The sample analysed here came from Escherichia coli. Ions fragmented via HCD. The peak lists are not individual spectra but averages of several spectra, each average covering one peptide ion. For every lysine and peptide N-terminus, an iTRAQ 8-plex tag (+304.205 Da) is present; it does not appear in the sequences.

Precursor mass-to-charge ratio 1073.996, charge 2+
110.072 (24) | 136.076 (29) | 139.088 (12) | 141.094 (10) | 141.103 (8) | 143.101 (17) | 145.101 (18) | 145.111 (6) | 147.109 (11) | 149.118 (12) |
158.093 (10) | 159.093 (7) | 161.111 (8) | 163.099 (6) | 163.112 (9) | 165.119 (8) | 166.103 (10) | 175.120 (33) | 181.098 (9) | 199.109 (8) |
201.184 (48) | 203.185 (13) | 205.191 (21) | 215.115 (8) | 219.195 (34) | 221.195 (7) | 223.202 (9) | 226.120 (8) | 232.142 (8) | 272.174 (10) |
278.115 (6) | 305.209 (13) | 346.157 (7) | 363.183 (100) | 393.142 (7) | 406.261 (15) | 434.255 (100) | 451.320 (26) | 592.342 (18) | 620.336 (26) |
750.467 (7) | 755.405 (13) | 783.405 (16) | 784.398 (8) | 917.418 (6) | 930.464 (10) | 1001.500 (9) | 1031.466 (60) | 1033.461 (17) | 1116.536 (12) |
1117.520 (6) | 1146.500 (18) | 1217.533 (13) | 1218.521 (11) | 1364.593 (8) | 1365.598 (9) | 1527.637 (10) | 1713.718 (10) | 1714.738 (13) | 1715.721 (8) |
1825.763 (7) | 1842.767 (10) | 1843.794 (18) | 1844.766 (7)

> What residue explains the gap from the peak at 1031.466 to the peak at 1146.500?
Gap of 115.034 observed, consistent with residue mass 115.027 for asparagine (N) with deamidation.

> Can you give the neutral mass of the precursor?
2145.977 Da = 2 × (m/z − 1.00728).

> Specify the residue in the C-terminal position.
R, that is, arginine.

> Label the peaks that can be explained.
y1 = 175.120 | y2 = 232.142 | y3 = 363.183 | y7 = 917.418 | y8 = 1031.466 | y9 = 1146.500 | y10 = 1217.533 | y11 = 1364.593 | y12 = 1527.637 | y13 = 1713.718 | b1 = 434.255 | b2 = 620.336 | b3 = 783.405 | b4 = 930.464 | b5 = 1001.500 | b6 = 1116.536 | y1-NH3 = 158.093 | y2-NH3 = 215.115 | y3-NH3 = 346.157 | a1 = 406.261 | a2 = 592.342 | a3 = 755.405 | int NY = 278.115 | int N(+0.98)NY = 393.142 | Imm-Y = 136.076 | Imm-W = 159.093 | tag ion = 305.209 | b3 isotope = 784.398 | y10 isotope = 1218.521 | y11 isotope = 1365.598 | y13 isotope = 1714.738 | y13 2nd isotope = 1715.721

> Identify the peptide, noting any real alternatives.
EWYFAN(+0.98)NYIYDMGR
P(correct): 99%

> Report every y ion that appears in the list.
y1, y2, y3, y7, y8, y9, y10, y11, y12 and y13.

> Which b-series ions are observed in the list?
b1, b2, b3, b4, b5 and b6.

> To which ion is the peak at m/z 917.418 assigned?
What appears at m/z 917.418 is y7, namely the last 7 residues (YIYDMGR), charge 1+.